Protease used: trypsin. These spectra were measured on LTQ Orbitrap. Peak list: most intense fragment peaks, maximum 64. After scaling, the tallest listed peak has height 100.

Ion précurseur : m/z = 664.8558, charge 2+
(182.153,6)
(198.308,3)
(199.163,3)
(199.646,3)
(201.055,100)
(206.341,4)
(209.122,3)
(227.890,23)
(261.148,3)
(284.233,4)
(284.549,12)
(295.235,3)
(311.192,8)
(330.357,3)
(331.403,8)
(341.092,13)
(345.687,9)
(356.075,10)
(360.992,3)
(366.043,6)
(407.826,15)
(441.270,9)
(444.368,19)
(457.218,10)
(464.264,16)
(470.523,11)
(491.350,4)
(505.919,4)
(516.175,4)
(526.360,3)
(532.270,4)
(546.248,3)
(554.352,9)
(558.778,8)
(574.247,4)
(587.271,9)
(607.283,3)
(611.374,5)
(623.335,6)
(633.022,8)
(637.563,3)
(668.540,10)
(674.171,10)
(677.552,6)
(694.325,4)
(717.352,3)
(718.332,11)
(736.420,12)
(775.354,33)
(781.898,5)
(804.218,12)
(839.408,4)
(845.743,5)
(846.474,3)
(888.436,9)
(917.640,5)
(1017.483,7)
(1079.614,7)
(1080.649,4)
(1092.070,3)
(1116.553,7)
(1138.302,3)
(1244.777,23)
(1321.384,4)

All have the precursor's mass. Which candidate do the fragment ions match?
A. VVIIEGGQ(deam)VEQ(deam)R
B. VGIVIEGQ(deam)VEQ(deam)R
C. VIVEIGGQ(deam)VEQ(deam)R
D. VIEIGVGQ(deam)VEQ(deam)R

C (VIVEIGGQ(deam)VEQ(deam)R). Ion matches (b and y): 6 for A, 3 for B, 10 for C and 5 for D.

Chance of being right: 0.95
Fragment assignments:
a(3)	284.233
b(4)	441.270
a(5)	526.360
y(4)	532.270
b(5)	554.352
y(10)++	558.778
b(6)	611.374
y(6)	718.332
y(7)	775.354
y(8)	888.436
y(9)	1017.483
y(10)	1116.553